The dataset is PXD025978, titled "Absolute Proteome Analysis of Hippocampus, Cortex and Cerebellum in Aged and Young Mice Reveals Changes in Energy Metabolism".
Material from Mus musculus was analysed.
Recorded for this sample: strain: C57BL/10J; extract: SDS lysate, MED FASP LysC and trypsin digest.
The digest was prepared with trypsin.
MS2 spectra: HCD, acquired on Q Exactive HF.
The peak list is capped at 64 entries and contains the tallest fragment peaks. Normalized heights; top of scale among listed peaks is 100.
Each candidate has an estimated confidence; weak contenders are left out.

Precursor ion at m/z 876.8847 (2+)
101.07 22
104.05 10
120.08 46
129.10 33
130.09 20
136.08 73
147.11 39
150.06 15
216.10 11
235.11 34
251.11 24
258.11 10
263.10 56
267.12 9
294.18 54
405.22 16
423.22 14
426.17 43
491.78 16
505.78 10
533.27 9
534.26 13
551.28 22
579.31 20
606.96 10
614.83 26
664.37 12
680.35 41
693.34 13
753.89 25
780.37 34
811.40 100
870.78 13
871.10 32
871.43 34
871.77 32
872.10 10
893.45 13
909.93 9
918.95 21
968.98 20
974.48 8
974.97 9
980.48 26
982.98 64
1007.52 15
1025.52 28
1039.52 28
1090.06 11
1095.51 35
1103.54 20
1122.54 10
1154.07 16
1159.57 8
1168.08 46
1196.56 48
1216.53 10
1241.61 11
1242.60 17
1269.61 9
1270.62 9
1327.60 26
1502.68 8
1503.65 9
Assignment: DFYMTDSISRASQTM
Confidence: 0.99
Formula: C73H113N19O27S2
Calculated mass: 1751.7495 Da
Error: +3.1 ppm
Intensity explained: 35%
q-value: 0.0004
From protein: NADH-ubiquinone oxidoreductase 75 kDa subunit, mitochondrial (Ndufs1, Q91VD9)
Protein's organism: Mus musculus
Termini: one end was not made by the enzyme
Residues the ladder does not order: D1-F2, A11-Q13
Ion assignments: [(136.08, "immonium Y"), (263.10, "b2"), (1196.56, "y11"), (120.08, "immonium F"), (426.17, "b3"), (1095.51, "y10"), (235.11, "a2"), (780.37, "y7"), (1327.60, "y12"), (980.48, "y9"), (251.11, "y2"), (101.07, "immonium Q"), (150.06, "y1"), (893.45, "y8"), (693.34, "y6"), (1216.53, "b10"), (104.05, "immonium M"), (1502.68, "b13")]